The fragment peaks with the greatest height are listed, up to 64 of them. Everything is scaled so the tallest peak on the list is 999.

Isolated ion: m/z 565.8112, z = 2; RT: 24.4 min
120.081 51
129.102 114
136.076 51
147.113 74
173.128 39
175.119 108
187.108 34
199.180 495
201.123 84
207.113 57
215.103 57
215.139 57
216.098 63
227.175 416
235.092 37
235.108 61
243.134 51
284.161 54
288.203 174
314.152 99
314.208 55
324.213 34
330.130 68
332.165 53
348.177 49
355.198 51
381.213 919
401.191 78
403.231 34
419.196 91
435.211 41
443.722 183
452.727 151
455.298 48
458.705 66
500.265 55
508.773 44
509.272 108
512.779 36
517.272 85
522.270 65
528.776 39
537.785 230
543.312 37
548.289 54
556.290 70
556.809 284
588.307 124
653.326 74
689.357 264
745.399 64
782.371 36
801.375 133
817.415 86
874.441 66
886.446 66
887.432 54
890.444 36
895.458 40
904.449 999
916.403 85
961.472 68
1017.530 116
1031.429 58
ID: ILSQTANDLR (99%)
Mods: none; Chemical formula: C47H83N15O17; Calculated monoisotopic mass: 1129.6091 Da; Mass error: -1.1 ppm; Backbone bonds with an ion: 9 of 9
Annotated peaks:
120.081 51 ?
129.102 114 ?
136.076 51 ?
147.113 74 ?
173.128 39 LS-28 internal
175.119 108 y1
187.108 34 ?
199.180 495 a2
201.123 84 LS internal
207.113 57 ?
215.103 57 ?
215.139 57 ?
216.098 63 SQ internal
227.175 416 b2
235.092 37 ?
235.108 61 ?
243.134 51 ?
284.161 54 ?
288.203 174 y2
314.152 99 ?
314.208 55 b3
324.213 34 ?
330.130 68 ?
332.165 53 ?
348.177 49 ?
355.198 51 ?
381.213 919 ?
401.191 78 ?
403.231 34 y3
419.196 91 ?
435.211 41 ?
443.722 183 y8-18^2
452.727 151 y8^2
455.298 48 ?
458.705 66 ?
500.265 55 y9-18^2
508.773 44 ?
509.272 108 y9^2
512.779 36 ?
517.272 85 y4
522.270 65 ?
528.776 39 ?
537.785 230 ?
543.312 37 b5
548.289 54 ?
556.290 70 ?
556.809 284 precursor-18^2
588.307 124 y5
653.326 74 ?
689.357 264 y6
745.399 64 ?
782.371 36 ?
801.375 133 ?
817.415 86 y7
874.441 66 ?
886.446 66 ?
887.432 54 ?
890.444 36 ?
895.458 40 ?
904.449 999 y8
916.403 85 ?
961.472 68 ?
1017.530 116 y9
1031.429 58 ?

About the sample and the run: Sample details: run type: standard. The experiment used HCD for fragmentation. Source: synthetic peptides.